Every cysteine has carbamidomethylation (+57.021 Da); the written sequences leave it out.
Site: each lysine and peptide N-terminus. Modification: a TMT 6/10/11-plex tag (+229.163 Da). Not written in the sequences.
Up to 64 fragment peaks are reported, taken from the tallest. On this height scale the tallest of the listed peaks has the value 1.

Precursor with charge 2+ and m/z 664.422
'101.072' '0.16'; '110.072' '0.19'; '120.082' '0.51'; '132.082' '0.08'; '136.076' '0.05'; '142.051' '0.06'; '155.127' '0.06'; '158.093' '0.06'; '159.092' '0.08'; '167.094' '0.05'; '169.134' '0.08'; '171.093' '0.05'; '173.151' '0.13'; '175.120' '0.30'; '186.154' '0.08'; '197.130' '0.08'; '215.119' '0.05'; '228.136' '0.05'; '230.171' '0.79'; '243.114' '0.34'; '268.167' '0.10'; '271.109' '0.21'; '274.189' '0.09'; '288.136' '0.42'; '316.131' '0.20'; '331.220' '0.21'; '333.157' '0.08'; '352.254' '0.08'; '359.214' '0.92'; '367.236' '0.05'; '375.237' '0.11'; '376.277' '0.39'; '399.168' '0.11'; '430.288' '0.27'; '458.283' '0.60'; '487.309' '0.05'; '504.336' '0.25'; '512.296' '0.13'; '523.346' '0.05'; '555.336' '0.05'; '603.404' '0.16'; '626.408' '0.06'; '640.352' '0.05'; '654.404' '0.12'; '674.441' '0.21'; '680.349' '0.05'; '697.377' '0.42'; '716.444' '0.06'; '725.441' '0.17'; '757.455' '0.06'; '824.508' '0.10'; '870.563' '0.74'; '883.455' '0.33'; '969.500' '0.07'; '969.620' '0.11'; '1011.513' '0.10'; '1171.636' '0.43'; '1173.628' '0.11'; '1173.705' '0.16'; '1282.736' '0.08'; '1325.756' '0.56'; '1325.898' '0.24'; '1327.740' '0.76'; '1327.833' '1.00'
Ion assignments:
imm(Q)	101.072
intact tag	230.171
internal-PVA	268.167
a1	331.220
b1	359.214
internal-VPVA	367.236
y1	376.277
a2	430.288
b2	458.283
y2-NH3	487.309
y2	504.336
b3	555.336
y3	603.404
a4	626.408
b4	654.404
y4	674.441
b5	725.441
b6	824.508
y6	870.563
precursor	1327.833
Potential peptides:
1) EVPVAVQK - 0.99
Bond coverage: 7 of 7
Protein: Small ribosomal subunit protein uS5 (rpsE, Q0K636)
Residues: 61-68
Observed mass: 1326.829 Da
Residues whose order the peaks leave open: none

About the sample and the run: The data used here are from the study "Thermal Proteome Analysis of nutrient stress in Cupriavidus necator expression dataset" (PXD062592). Taxon: Cupriavidus necator H16. Protease for the digest: trypsin. The mass spectrometer used for acquisition was Q Exactive. Fragment peaks have been charge-reduced to 1+ wherever their charge could be determined.